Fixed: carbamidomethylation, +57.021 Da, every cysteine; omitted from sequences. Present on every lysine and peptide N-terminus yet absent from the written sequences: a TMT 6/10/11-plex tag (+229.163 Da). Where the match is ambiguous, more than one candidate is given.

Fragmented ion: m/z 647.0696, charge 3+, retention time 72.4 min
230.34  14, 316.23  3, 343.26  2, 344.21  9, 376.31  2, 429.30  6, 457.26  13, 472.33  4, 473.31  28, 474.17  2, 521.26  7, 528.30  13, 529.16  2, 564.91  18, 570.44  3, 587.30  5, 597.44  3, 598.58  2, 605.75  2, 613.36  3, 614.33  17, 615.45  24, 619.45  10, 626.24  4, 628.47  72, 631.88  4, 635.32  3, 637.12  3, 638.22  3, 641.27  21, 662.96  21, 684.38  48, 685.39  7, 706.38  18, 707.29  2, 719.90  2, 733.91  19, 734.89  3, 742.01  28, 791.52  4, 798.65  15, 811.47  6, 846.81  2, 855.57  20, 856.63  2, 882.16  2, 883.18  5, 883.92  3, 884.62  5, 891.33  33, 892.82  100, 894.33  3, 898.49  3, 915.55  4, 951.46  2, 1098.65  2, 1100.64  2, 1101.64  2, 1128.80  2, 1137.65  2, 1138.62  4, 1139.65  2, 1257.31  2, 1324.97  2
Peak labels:
376.31  y1
473.31  y2
587.30  y3
684.38  y4
521.26  y5(2+)
1128.80  y6
564.91  y6(2+)
614.33  y7(2+)
662.96  y8(2+)
706.38  y9(2+)
742.01  y10(2+)
798.65  y11(2+)
344.21  b1
457.26  b2
528.30  b3
615.45  b4
811.47  b6
898.49  b7
628.47  b8(2+)
733.91  b10(2+)
619.45  b8-18(2+)
316.23  a1
429.30  a2
641.27  precursor-18(3+)
474.17  y2+i
529.16  b3+i
685.39  y4+i
Proposed peptide: NLASPVSKPNPK
Estimated probability: 99%
Elemental formula: C79[13C]12H154N19[15N]3O23 | Theoretical neutral mass: 1938.1871 Da | Backbone bonds with an ion: 11 of 11 | Species: Paratrimastix pyriformis | Residues whose order the peaks leave open: none

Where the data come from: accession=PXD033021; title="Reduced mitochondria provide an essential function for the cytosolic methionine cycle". The sample originates from Paratrimastix pyriformis. Experimental condition: material: cells; tmt channels: differential centrifugation subcellular fractions (LOPIT). enzyme=trypsin. Instrument used: Orbitrap Fusion. Fragmentation used: CID. Fragment m/z values are accurate only to about 0.5.